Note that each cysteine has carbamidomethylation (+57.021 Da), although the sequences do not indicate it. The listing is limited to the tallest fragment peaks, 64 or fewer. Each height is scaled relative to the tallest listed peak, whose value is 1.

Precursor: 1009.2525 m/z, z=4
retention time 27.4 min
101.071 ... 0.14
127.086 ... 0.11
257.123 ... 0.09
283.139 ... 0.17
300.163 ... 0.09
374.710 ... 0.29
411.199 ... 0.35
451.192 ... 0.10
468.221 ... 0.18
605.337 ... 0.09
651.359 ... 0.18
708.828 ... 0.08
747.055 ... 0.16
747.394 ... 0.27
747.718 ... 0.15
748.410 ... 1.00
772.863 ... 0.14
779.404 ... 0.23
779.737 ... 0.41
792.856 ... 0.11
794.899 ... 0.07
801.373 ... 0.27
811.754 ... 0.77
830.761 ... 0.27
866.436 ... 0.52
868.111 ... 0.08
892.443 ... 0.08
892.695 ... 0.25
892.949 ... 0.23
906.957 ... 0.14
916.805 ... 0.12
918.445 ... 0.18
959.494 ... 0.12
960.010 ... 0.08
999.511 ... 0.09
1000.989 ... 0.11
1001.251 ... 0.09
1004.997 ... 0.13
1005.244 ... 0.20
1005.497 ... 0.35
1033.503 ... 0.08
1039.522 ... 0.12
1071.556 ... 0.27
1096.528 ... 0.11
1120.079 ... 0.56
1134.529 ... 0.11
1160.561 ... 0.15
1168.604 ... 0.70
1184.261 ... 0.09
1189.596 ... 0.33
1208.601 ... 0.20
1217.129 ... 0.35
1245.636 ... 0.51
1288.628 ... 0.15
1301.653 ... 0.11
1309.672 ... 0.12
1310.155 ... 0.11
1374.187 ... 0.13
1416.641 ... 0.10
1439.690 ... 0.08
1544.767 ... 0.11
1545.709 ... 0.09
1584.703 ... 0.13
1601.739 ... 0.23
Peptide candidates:
1. GPQQGPPQQGGQQQQGPPPPQGKPQGPPQQGGHPPPPQGR, 0.90
Mods: none; Theoretical neutral mass: 4032.9804 Da; Precursor error: +0.1 ppm; Explained intensity: 73%; Bond coverage: 14 of 39; Protein: Salivary acidic proline-rich phosphoprotein 1/2 (PRH1, P02810); Residues: 68-107; Species: Homo sapiens; Neutral mass: 4032.981 Da; Residues the ladder does not order: G1-Q3, P6-Q9, G10-Q14, P20-K23, P24-Q30, G31-H33, P35-R40
Peaks accounted for:
| m/z | ion |
|---|---|
| 748.410 | y7 |
| 811.754 | y24+++ |
| 1168.604 | y23++ |
| 1120.079 | y22++ |
| 866.436 | y17++ |
| 1245.636 | y25++ |
| 779.737 | y23+++ isotope |
| 1217.129 | y24++ |
| 411.199 | b4 |
| 1005.497 | p-NH3++++ 2nd isotope |
| 1189.596 | y35+++ |
| 374.710 | y7++ |
| 830.761 | y25+++ |
| 1071.556 | y21++ |
| 747.394 | y22+++ isotope |
| 779.404 | y23+++ |
| 1601.739 | b16 |
| 1005.244 | p-NH3++++ isotope |
| 1208.601 | y36+++ |
| 468.221 | b5 |
| 918.445 | b9 |
| 651.359 | y6 |
| 283.139 | b3 |
| 747.055 | y22+++ |
| 101.071 | imm(Q) |
| 1004.997 | p-NH3++++ |
| 1584.703 | b16-NH3 |
| 1039.522 | y31+++ |
| 1309.672 | y26++ |
| 127.086 | a2 |
| 451.192 | b5-NH3 |
| 999.511 | y10 |
| 257.123 | internal-QQ |
| 605.337 | internal-PPPQGK |

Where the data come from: In terms of species, the sample is from Homo sapiens. Fragmentation technique: HCD.